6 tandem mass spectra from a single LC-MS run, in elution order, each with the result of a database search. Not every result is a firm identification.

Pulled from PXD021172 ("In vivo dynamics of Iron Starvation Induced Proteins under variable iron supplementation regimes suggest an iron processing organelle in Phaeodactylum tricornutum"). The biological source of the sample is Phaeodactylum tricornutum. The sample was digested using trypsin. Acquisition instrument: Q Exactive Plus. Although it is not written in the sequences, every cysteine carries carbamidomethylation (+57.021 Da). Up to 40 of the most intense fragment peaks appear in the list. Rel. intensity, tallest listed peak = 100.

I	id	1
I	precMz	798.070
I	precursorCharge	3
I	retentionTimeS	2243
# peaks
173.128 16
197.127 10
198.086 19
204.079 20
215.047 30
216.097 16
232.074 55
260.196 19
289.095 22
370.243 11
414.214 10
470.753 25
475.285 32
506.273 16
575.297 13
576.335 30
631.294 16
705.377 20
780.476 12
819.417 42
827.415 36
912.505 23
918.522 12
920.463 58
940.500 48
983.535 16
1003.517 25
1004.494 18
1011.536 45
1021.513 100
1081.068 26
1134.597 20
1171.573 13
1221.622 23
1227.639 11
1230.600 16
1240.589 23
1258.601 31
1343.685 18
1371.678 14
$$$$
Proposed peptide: ACGVSRPVIACSITTNETSQLK 0.99
Matched peaks: y9 = 1021.513; y8 = 920.463; b2 = 232.074; b9 = 940.500; b10 = 1011.536; y7 = 819.417; b8 = 827.415; y4 = 475.285; b12 = 1258.601; y5 = 576.335; y20²⁺ = 1081.068; b9²⁺ = 470.753; y11 = 1221.622; b12-H2O = 1240.589; a9 = 912.505; b3 = 289.095; a2 = 204.079; y10 = 1134.597; y6 = 705.377; internal TN-H2O = 198.086; y2 = 260.196; y9-NH3 = 1004.494; a13 = 1343.685; b6 = 631.294; b10²⁺ = 506.273; internal TN = 216.097; a12 = 1230.600; a10 = 983.535; b13 = 1371.678; b11 = 1171.573; y3-H2O = 370.243; internal PV = 197.127; b8²⁺ = 414.214

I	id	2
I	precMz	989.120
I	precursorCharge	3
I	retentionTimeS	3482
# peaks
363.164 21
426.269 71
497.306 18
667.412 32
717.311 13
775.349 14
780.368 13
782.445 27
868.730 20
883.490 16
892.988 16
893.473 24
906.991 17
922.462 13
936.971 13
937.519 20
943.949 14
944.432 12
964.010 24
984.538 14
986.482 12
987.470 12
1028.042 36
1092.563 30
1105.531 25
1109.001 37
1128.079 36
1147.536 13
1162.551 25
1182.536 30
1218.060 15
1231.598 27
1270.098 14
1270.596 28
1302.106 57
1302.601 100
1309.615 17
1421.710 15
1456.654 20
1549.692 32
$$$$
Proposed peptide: SFQPAAFGGESPYAVM[Oxidation]FGPDICGSSNKK 0.90
Matched peaks: y25²⁺ 13C = 1302.601; y25²⁺ = 1302.106; y21²⁺ = 1109.001; y22²⁺ = 1182.536; y25-CH4SO²⁺ 13C = 1270.596; y10 = 1105.531; y11 = 1162.551; b3 = 363.164; y13 = 1456.654; y12 = 1309.615; y23²⁺ = 1218.060; y17²⁺ = 943.949; y25-CH4SO²⁺ = 1270.098; y7 = 780.368; y18²⁺ = 987.470

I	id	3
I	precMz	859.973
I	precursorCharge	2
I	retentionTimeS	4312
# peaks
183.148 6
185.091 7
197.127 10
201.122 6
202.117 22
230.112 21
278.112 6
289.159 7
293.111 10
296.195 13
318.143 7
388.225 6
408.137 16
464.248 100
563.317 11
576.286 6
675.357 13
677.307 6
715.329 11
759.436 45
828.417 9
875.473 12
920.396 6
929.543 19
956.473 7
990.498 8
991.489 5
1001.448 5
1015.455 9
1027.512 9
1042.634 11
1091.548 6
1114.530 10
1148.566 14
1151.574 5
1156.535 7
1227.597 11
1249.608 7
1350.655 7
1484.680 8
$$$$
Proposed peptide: GVYEDLLAVPVVPGYK 0.90
Matched peaks: y4 = 464.248; y7 = 759.436; y9 = 929.543; internal YED = 408.137; internal VPV = 296.195; y10 = 1042.634; y5 = 563.317; internal PGY = 318.143; b6 = 677.307

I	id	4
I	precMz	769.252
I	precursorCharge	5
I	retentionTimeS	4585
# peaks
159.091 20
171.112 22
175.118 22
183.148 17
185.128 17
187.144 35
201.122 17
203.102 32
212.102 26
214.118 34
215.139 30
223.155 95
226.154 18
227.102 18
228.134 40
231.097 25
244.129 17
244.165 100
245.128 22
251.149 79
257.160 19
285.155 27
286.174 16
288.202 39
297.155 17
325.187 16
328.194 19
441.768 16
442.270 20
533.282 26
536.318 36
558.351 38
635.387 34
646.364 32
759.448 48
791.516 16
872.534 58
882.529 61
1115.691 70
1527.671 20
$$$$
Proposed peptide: HITLAVKNDEELNKLLGGVTIAAGGVLPNIHAILLPK 0.60
Matched peaks: y2 = 244.165; a2 = 223.155; b2 = 251.149; y10 = 1115.691; internal LGG = 228.134; y10²⁺ = 558.351; b5 = 536.318; b6 = 635.387; internal GGV = 214.118; internal PNIHAI = 646.364; internal AGGV = 285.155; internal PNIHA = 533.282; y2-H2O = 226.154; y7 = 791.516; internal LPN = 325.187; internal TLA = 286.174

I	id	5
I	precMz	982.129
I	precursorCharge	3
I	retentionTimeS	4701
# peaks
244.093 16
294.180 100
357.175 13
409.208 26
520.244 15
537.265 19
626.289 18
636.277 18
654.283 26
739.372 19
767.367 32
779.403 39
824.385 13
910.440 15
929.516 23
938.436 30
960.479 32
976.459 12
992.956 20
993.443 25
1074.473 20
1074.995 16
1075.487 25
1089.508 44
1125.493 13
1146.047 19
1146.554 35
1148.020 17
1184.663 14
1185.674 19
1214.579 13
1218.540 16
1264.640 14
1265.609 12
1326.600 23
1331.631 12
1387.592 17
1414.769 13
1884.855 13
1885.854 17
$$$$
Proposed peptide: ATAGDTHLGGEDFDNRLVDYFLQDFK 0.90
Matched peaks: y2 = 294.180; y18²⁺ = 1089.508; y12²⁺ = 779.403; y19²⁺ 13C = 1146.554; y7 = 960.479; b8 = 767.367; y3 = 409.208; b7 = 654.283; b20²⁺ = 1074.473; b19²⁺ = 992.956; y4 = 537.265; a8 = 739.372; y19²⁺ = 1146.047; b7-H2O = 636.277; a7 = 626.289; b14 = 1387.592; b21²⁺ = 1148.020; internal QD = 244.093; y14²⁺ = 910.440; y4-NH3 = 520.244; internal LQD = 357.175; y20²⁺ = 1214.579; b12 = 1125.493; b9 = 824.385; precursor-NH3³⁺ = 976.459

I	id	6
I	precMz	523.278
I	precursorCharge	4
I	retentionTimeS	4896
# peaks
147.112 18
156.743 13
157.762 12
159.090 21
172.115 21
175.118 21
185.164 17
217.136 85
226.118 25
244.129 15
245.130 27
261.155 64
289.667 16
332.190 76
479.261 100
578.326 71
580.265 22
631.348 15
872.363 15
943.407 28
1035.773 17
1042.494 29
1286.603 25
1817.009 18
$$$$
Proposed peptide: MLNEDELRDAVLLVFANK 0.90
Matched peaks: y4 = 479.261; a2 = 217.136; y3 = 332.190; y5 = 578.326; y2 = 261.155; b2 = 245.130; b11 = 1286.603; y1 = 147.112; y5²⁺ = 289.667; y2-NH3 = 244.129